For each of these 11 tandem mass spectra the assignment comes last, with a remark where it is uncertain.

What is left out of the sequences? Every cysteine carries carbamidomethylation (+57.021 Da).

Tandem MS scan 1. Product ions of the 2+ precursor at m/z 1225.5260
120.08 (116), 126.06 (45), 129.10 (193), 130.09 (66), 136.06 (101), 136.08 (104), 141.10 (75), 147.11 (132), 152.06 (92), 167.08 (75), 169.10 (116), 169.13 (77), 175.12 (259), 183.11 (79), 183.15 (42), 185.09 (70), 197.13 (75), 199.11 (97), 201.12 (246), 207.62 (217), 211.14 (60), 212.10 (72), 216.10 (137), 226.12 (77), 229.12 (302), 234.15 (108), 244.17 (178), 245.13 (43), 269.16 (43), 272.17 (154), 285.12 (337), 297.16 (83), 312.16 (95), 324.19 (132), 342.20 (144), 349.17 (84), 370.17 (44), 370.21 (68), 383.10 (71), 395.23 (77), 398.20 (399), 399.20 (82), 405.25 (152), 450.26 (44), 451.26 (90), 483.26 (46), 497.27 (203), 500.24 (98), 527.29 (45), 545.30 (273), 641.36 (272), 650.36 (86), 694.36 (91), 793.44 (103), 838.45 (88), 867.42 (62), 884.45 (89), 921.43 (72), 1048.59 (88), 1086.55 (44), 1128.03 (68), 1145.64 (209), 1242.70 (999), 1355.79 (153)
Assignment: EVLAPFSM[Oxidation]S[Phospho]HTNGRTT[Phospho]PVDSK
Confidence: speculative, 25%
Competing matches: EVLAPFSM[Oxidation]SHT[Phospho]NGRTT[Phospho]PVDSK [speculative, 20%]; EVLAPFSM[Oxidation]SHTNGRT[Phospho]T[Phospho]PVDSK [speculative, 15%]; EVLAPFS[Phospho]M[Oxidation]SHTNGRTT[Phospho]PVDSK [speculative, 15%]; something unlisted [speculative, 25%]
The doubt is over which residue is modified.
Fragment ions (top candidate):
147.11,y_1
234.15,y_2
349.17,y_3
545.30,y_5
229.12,b_2
342.20,b_3
129.10,y_1-H2O
130.09,y_1-NH3
527.29,y_5-H2O
324.19,b_3-H2O
395.23,b_4-H2O
201.12,a_2
312.16,PVD internal
120.08,immonium F

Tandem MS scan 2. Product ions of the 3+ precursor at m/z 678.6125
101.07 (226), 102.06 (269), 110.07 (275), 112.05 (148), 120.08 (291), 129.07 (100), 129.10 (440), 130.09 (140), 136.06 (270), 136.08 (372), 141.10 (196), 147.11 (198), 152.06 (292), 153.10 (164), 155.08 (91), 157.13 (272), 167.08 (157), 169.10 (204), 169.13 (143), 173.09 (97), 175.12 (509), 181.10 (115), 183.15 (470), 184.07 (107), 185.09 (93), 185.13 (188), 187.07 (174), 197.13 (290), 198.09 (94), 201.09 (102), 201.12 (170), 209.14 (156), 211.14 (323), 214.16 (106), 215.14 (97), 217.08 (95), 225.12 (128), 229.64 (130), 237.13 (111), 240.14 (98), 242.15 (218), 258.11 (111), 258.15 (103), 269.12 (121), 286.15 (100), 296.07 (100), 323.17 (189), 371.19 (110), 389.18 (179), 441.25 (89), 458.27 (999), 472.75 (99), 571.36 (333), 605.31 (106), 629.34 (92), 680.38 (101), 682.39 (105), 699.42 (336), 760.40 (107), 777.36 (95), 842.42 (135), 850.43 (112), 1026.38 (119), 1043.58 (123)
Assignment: ERGDS[Phospho]DS[Phospho]EGEIQIPVSR
Confidence: good, 90%
Fragment ions:
175.12,y_1
458.27,y_4
229.64,y_4²⁺
571.36,y_5
699.42,y_6
286.15,b_2
441.25,y_4-NH3
682.39,y_6-NH3
269.12,b_2-NH3
102.06,a_1
371.19,EIQ internal
101.07,immonium Q

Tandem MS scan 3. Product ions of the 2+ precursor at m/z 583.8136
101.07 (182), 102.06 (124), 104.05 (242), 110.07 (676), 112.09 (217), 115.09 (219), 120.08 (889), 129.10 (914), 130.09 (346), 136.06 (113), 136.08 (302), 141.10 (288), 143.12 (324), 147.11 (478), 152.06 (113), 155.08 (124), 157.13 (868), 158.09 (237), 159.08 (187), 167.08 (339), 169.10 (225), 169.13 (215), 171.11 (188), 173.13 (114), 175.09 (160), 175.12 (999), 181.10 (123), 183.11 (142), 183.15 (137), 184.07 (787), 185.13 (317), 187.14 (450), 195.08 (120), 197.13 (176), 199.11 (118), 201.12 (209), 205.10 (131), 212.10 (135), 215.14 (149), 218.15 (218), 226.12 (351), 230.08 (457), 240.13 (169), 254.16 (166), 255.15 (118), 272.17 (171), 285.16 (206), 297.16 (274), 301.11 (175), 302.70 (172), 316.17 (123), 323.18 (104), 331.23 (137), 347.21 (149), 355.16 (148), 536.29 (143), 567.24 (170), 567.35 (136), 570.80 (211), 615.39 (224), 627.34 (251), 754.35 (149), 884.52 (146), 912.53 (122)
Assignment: AISS[Phospho]LGNLLAK
Confidence: fair, 70%
Competing matches: AIS[Phospho]SLGNLLAK [speculative, 30%]
The doubt is over which residue is modified.
Fragment ions (top candidate):
147.11,y_1
218.15,y_2
331.23,y_3
615.39,y_6
185.13,b_2
129.10,y_1-H2O
130.09,y_1-NH3
201.12,y_2-NH3
884.52,y_9-H3PO4
157.13,a_2

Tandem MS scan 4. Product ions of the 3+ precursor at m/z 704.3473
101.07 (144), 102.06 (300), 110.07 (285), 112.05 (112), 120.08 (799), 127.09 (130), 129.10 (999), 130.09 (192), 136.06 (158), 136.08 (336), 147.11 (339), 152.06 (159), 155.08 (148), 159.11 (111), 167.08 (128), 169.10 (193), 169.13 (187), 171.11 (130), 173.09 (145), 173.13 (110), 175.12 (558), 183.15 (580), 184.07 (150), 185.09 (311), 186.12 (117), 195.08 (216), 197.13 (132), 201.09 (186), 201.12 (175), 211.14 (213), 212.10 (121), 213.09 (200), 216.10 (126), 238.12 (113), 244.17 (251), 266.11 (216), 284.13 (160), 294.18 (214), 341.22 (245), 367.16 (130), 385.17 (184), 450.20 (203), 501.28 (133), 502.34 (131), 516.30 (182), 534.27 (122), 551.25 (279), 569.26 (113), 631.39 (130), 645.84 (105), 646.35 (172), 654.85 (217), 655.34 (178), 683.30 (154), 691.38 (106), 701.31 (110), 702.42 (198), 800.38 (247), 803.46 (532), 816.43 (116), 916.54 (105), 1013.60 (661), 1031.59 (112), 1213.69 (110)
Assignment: [Acetyl]-S[Phospho]TATTTNVAEPITAETILR
Confidence: tentative, 45%
Competing matches: [Acetyl]-ST[Phospho]ATTTNVAEPITAETILR [speculative, 35%]; [Acetyl]-STAT[Phospho]TTNVAEPITAETILR [speculative, 10%]; [Acetyl]-STATTT[Phospho]NVAEPITAETILR [speculative, 5%]
The doubt is over which residue is modified.
Fragment ions (top candidate):
175.12,y_1
502.34,y_4
631.39,y_5
702.42,y_6
803.46,y_7
916.54,y_8
1013.60,y_9
1213.69,y_11
213.09,b_2-H3PO4
284.13,b_3-H3PO4
385.17,b_4-H3PO4
701.31,b_7-H3PO4
800.38,b_8-H3PO4
102.06,immonium E

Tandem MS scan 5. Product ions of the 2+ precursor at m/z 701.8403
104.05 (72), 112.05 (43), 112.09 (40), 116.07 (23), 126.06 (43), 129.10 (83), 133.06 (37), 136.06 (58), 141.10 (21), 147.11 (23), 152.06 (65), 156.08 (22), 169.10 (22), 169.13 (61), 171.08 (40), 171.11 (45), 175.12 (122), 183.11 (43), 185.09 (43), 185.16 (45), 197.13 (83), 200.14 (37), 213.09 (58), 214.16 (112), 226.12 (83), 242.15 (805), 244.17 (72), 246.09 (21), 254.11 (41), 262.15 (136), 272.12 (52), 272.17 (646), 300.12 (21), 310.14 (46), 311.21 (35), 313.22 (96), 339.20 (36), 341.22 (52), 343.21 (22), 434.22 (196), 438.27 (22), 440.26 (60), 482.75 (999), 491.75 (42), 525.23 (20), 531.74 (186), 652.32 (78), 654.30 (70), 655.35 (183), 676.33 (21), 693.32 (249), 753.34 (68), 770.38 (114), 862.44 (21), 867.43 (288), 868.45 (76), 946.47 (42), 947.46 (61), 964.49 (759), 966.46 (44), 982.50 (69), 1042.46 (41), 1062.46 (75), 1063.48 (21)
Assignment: AGIVPPDSQVS[Phospho]PR
Confidence: firm, 99%
Fragment ions:
175.12,y_1
272.17,y_2
753.34,y_6
1062.46,y_9
531.74,y_9²⁺
242.15,b_3
341.22,b_4
438.27,b_5
440.26,y_4-H3PO4
655.35,y_6-H3PO4
770.38,y_7-H3PO4
867.43,y_8-H3PO4
434.22,y_8-H3PO4²⁺
964.49,y_9-H3PO4
482.75,y_9-H3PO4²⁺
214.16,a_3
313.22,a_4
169.13,VP-CO internal
171.11,GI internal
185.09,PD-CO internal
197.13,VP internal
213.09,PD internal
300.12,PDS internal
310.14,PPD internal
525.23,PPDSQ internal
112.09,immonium R-NH3

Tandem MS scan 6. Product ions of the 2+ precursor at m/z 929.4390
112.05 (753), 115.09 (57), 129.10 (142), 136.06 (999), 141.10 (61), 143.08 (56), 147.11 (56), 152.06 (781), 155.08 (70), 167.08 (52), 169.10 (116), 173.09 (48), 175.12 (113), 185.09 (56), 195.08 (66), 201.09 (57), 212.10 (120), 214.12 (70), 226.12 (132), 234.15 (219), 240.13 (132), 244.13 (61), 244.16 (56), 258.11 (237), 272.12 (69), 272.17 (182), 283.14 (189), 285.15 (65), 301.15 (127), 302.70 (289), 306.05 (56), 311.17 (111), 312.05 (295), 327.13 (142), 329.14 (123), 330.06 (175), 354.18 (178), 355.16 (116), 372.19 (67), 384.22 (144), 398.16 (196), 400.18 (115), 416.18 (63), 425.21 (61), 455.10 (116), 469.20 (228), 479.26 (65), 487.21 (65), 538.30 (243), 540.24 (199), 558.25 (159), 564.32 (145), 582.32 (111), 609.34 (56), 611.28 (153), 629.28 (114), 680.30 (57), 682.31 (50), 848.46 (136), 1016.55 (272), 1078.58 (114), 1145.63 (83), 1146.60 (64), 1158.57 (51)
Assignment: AADASAAAAPAPAAAPTS[Phospho]APK
Confidence: good, 90%
Competing matches: AADASAAAAPAPAAAPT[Phospho]SAPK [speculative, 5%]
The doubt is over which residue is modified.
Fragment ions (top candidate):
147.11,y_1
244.16,y_2
680.30,y_6
1158.57,y_12
143.08,b_2
258.11,b_3
329.14,b_4
416.18,b_5
487.21,b_6
558.25,b_7
629.28,b_8
129.10,y_1-H2O
384.22,y_4-H3PO4
582.32,y_6-H3PO4
398.16,b_5-H2O
469.20,b_6-H2O
540.24,b_7-H2O
611.28,b_8-H2O
682.31,b_9-H2O
115.09,a_2
301.15,a_4
214.12,AAA internal
240.13,AAP internal
285.15,AAAA internal
311.17,AAAP internal
479.26,PAPAAA internal

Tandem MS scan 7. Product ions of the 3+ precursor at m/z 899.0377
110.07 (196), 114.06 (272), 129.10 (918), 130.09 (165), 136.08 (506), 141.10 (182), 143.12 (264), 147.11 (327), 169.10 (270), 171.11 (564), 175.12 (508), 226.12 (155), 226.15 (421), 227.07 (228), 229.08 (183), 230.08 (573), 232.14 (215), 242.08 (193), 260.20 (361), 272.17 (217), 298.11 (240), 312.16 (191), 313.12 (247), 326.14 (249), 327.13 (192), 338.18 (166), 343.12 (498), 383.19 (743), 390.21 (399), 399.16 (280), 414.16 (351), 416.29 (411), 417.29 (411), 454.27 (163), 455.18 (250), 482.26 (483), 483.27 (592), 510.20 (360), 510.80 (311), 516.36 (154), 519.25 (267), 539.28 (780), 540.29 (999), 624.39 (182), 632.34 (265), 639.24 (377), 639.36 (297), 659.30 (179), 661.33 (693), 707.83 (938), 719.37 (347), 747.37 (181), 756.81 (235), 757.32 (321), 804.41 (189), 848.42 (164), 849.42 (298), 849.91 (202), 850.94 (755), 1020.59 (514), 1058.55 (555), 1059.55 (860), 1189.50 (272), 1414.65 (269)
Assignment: [Acetyl]-ADNAENGS[Phospho]GNAGS[Phospho]DAAAPAVEHLNIK
Confidence: good, 90%
Fragment ions:
147.11,y_1
260.20,y_2
624.39,y_5
1020.59,y_9
510.80,y_9²⁺
114.06,b_1
229.08,b_2
343.12,b_3
414.16,b_4
129.10,y_1-H2O
130.09,y_1-NH3
639.24,b_6-H2O
110.07,immonium H

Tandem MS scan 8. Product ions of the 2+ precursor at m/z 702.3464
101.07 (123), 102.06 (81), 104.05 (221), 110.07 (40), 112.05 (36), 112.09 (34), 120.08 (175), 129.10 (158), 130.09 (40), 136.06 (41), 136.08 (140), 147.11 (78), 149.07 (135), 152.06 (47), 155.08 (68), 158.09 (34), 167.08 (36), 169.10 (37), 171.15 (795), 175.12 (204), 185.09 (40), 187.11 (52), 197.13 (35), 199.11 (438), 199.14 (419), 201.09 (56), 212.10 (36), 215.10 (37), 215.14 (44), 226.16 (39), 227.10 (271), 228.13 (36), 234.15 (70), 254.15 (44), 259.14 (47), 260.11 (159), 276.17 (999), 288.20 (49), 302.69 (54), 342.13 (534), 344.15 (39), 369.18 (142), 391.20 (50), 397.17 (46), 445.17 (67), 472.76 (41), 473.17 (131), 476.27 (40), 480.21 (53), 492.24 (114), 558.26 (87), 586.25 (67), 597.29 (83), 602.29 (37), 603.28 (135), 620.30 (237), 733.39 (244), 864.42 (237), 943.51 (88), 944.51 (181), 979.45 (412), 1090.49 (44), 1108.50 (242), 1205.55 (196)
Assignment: VVPEDMLQTDTR
Confidence: firm, 99%
Fragment ions:
175.12,y_1
276.17,y_2
391.20,y_3
492.24,y_4
620.30,y_5
733.39,y_6
864.42,y_7
979.45,y_8
1108.50,y_9
1205.55,y_10
603.28,y_10²⁺
199.14,b_2
158.09,y_1-NH3
259.14,y_2-NH3
602.29,y_5-H2O
1090.49,y_9-H2O
171.15,a_2
197.13,VP internal
199.11,PE-CO internal
227.10,PE internal
342.13,PED internal
473.17,PEDM internal
101.07,immonium Q
102.06,immonium E
104.05,immonium M
112.09,immonium R-NH3

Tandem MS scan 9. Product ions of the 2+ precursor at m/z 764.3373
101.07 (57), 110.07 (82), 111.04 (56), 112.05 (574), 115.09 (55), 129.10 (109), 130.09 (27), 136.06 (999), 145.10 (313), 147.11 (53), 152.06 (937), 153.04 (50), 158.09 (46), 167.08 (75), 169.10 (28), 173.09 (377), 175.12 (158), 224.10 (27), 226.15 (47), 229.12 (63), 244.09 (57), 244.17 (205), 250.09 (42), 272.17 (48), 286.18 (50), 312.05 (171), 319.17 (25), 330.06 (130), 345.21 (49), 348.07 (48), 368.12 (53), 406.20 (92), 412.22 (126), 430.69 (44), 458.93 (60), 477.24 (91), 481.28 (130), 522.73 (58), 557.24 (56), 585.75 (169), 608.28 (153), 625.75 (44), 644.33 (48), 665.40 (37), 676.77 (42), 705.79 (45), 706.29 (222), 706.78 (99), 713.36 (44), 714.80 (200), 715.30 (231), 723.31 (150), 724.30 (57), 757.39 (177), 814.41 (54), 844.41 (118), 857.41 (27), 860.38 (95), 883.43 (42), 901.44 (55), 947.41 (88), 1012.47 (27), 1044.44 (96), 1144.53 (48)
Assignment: TALDQSTS[Phospho]ANNTPK
Confidence: fair, 75%
Competing matches: TALDQSTSANNT[Phospho]PK [speculative, 10%]; TALDQST[Phospho]SANNTPK [speculative, 5%]; TALDQS[Phospho]TSANNTPK [speculative, 5%]
The doubt is over which residue is modified.
Fragment ions (top candidate):
147.11,y_1
244.17,y_2
345.21,y_3
644.33,y_6
173.09,b_2
286.18,b_3
129.10,y_1-H2O
130.09,y_1-NH3
226.15,y_2-H2O
713.36,y_7-H3PO4
814.41,y_8-H3PO4
901.44,y_9-H3PO4
1144.53,y_11-H3PO4
145.10,a_2
101.07,immonium Q

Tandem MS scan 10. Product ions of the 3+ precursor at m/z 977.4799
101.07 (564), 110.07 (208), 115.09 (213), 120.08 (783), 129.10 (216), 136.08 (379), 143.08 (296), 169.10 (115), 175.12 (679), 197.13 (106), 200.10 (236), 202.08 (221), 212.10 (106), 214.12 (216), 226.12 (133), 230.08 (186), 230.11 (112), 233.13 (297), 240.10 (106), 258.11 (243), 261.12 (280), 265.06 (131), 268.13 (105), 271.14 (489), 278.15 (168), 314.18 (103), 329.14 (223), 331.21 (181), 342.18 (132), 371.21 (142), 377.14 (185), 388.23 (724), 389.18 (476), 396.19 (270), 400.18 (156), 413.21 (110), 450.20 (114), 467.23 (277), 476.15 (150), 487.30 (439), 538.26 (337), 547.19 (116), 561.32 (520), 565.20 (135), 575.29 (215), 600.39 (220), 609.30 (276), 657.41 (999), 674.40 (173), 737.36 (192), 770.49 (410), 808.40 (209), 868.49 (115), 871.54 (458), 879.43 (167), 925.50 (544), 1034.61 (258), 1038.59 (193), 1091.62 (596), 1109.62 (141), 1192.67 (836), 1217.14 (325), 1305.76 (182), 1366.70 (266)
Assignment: AAQEPS[Phospho]YQRPGSAAGGAAAAIGGHLPAFAR
Confidence: tentative, 50%
Competing matches: AAQEPSYQRPGS[Phospho]AAGGAAAAIGGHLPAFAR [speculative, 35%]; something unlisted [speculative, 15%]
The doubt is over which residue is modified.
Fragment ions (top candidate):
175.12,y_1
561.32,y_5
674.40,y_6
868.49,y_8
925.50,y_9
1038.59,y_10
1109.62,y_11
143.08,b_2
271.14,b_3
400.18,b_4
1217.14,y_26-H3PO4²⁺
115.09,a_2
200.10,AAG internal
212.10,SAA-H2O internal
214.12,AAA internal
230.11,SAA internal
329.14,AQE internal
101.07,immonium Q
110.07,immonium H
120.08,immonium F
136.08,immonium Y

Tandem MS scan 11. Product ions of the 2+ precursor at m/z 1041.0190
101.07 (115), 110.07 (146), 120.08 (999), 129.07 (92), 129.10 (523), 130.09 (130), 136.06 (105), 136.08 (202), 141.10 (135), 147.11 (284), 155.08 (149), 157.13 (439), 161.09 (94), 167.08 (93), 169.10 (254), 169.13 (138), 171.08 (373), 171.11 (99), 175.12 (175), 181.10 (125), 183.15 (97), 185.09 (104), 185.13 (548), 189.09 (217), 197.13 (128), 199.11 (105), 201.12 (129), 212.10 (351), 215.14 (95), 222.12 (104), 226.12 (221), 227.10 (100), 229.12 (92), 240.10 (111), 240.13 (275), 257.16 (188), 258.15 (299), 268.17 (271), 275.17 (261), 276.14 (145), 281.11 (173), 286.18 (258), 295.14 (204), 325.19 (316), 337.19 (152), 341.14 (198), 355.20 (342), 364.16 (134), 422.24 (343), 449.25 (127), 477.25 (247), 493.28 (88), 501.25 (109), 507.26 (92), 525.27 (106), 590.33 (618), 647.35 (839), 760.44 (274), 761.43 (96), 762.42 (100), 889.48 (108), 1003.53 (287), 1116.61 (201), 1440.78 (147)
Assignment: ALTSST[Phospho]PNLLNELGPAFQK
Confidence: good, 95%
Fragment ions:
147.11,y_1
275.17,y_2
422.24,y_3
493.28,y_4
590.33,y_5
647.35,y_6
760.44,y_7
889.48,y_8
1003.53,y_9
1116.61,y_10
1440.78,y_13
185.13,b_2
286.18,b_3
129.10,y_1-H2O
130.09,y_1-NH3
257.16,y_2-H2O
258.15,y_2-NH3
762.42,y_14-H3PO4²⁺
268.17,b_3-H2O
355.20,b_4-H2O
157.13,a_2
141.10,PA-CO internal
155.08,GP internal
161.09,TS-CO internal
169.10,PA internal
171.08,TS-H2O internal
171.11,LG internal
189.09,TS internal
197.13,LT-H2O internal
212.10,PN internal
215.14,LT internal
226.12,GPA internal
276.14,FQ internal
325.19,PNL internal
101.07,immonium Q
120.08,immonium F

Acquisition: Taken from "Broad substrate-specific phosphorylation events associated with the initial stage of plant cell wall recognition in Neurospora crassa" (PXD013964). Sample species: Neurospora crassa. The peptides result from digestion with trypsin. Instrument | Q Exactive.